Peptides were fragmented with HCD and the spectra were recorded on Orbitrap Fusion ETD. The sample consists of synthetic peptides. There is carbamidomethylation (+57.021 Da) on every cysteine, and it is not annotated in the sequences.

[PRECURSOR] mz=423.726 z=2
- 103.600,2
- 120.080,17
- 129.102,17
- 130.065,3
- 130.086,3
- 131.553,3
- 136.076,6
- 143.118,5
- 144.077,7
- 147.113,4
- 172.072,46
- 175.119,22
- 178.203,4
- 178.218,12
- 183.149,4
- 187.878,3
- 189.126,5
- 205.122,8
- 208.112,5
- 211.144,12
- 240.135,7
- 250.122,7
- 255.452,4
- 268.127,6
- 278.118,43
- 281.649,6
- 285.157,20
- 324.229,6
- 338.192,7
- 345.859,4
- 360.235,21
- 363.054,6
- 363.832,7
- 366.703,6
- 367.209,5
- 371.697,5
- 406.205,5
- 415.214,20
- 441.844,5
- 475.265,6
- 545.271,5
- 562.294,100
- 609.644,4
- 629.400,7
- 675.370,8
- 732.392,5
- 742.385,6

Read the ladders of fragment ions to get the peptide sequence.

Precursor neutral mass is 845.437 Da (m/z 423.726, charge state 2+).

y series read C-terminus first; origin at water plus a proton (19.018):
y1 175.119: +156.101 = R
y3 360.235: +185.116 = a gap that could be G + K
y4 475.265: +115.030 = D
y5 562.294: +87.029 = S
y7 732.392: +170.098 = a gap that could be A + V, or G + L/I
Difference between MH+ and the last y ion: 114.05 = N

b series (read from the N-terminus; start 1.007, a proton):
b2 172.072: +171.065 = a gap that could be G + N
b3 285.157: +113.085 = L/I

Between the cleavages of b 172.072 and y 732.392, by the precursor mass: 57.01 = G

So far the sequence reads NGLSD(185.116 Da)R, with masses in place of the unread parts. Read L as L or I.

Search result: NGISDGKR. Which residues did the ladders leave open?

185.116: GK, 185.116 by calculation
The whole peptide comes to 845.436 Da, against 845.437 measured.

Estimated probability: 0.99
Ion assignments: 144.077 (a2); 172.072 (b2); 175.119 (y1); 268.127 (b3-NH3); 281.649 (y5++); 285.157 (b3); 338.192 (y6++); 360.235 (y3); 366.703 (y7++); 367.209 (y7++ isotope); 415.214 (prec-NH3++); 475.265 (y4); 545.271 (y5-NH3); 562.294 (y5); 732.392 (y7)